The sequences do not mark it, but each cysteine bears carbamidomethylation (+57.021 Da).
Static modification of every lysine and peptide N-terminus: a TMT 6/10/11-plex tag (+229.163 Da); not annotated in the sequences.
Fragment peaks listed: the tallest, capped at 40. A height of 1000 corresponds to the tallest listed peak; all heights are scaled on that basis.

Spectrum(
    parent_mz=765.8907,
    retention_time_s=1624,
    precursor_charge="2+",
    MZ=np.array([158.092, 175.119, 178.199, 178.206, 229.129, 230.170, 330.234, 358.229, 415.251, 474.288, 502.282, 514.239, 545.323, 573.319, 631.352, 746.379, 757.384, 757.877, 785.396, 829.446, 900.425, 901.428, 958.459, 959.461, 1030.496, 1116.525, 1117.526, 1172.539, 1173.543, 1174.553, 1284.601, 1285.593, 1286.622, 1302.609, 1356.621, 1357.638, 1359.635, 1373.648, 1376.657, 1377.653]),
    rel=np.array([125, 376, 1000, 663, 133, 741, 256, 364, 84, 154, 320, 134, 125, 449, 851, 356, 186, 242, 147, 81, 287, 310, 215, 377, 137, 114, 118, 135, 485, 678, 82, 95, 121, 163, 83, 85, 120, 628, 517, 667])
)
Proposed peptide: QGSAPDDSGAGLAR
Confidence in the match: 99%
Other candidates: -
Observed mass: 1529.767 Da
Peaks accounted for:
m/z 158.092: y(1)-NH3
m/z 175.119: y(1)
m/z 229.129: y(2)-NH3
m/z 230.170: cleaved tag
m/z 330.234: a(1)
m/z 358.229: b(1)
m/z 415.251: b(2)
m/z 474.288: a(3)
m/z 502.282: b(3)
m/z 545.323: a(4)
m/z 573.319: b(4)
m/z 631.352: y(7)
m/z 746.379: y(8)
m/z 785.396: b(6)
m/z 900.425: b(7)
m/z 901.428: b(7) 13C
m/z 958.459: y(10)
m/z 1116.525: y(12)
m/z 1117.526: y(12) 13C
m/z 1172.539: b(11)
m/z 1173.543: y(13)
m/z 1174.553: y(13) 13C

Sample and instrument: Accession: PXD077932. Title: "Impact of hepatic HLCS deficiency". Source organism: Mus musculus. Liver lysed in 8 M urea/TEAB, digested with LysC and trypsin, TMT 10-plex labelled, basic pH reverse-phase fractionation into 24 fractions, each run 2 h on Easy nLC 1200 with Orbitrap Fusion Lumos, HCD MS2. The digestion used trypsin. How were the spectra acquired? On Orbitrap Fusion Lumos, using HCD.